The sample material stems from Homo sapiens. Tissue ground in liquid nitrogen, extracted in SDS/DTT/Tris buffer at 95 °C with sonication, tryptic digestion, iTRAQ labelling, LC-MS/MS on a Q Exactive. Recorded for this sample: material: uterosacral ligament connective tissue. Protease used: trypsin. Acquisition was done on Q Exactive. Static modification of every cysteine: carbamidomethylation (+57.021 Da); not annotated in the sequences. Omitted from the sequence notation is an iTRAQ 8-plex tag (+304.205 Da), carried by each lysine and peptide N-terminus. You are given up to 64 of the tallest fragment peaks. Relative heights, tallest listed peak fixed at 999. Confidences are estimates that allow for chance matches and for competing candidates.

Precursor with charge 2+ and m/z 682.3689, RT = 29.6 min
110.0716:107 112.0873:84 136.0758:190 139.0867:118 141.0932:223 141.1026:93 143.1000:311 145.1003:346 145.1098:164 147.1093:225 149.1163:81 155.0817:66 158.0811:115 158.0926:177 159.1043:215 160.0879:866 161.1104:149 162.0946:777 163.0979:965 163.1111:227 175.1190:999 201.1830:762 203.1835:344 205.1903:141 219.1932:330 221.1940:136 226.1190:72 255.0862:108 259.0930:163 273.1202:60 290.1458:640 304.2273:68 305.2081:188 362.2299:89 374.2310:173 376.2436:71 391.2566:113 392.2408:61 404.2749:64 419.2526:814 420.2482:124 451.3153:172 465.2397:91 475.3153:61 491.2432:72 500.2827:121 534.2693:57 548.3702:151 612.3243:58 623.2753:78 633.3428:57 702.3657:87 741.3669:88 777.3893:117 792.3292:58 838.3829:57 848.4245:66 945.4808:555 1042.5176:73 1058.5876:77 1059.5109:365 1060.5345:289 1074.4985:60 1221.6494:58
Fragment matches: 175.1190 -> y1, 534.2693 -> y4, 633.3428 -> y5, 777.3893 -> y7, 848.4245 -> y8, 945.4808 -> y9, 419.2526 -> b1, 158.0926 -> y1-NH3, 702.3657 -> y6-H2O, 391.2566 -> a1, 226.1190 -> int. PAG, 112.0873 -> immonium R-NH3
Suggested sequence: NPAGSVVMER
Certainty: firm, 99%
Theoretical neutral mass: 1362.7232 Da
Error: +0.0 ppm
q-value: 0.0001
From protein: Pyridoxal kinase (PDXK, O00764)
Taxon: Homo sapiens
Observed mass: 1362.723 Da